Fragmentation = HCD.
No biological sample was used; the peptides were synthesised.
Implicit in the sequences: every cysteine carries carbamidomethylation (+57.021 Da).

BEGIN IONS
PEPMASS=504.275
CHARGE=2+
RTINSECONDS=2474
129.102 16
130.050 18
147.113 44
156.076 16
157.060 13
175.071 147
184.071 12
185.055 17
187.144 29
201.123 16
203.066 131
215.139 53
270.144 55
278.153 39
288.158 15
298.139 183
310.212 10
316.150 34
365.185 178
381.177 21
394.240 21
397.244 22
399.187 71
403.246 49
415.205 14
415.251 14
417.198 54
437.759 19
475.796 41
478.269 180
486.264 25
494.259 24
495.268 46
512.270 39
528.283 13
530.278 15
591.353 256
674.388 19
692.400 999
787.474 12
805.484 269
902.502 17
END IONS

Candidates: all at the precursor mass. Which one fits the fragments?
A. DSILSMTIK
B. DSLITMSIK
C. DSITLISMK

It is C, DSITLISMK.

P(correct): 99%
Fragment matches: y1-H2O (129.102) | y1 (147.113) | a2 (175.071) | b2-H2O (185.055) | internal-IT-CO (187.144) | internal-SI (201.123) | b2 (203.066) | internal-IT (215.139) | y2 (278.153) | a3 (288.158) | b3-H2O (298.139) | b3 (316.150) | y3 (365.185) | y7-H2O++ (394.240) | b4-H2O (399.187) | y7++ (403.246) | internal-SITL (415.251) | b4 (417.198) | y8-H2O++ (437.759) | y4 (478.269) | parent-H2O++ (495.268) | b5-H2O (512.270) | b5 (530.278) | y5 (591.353) | y6-H2O (674.388) | y6 (692.400) | y7-H2O (787.474) | y7 (805.484)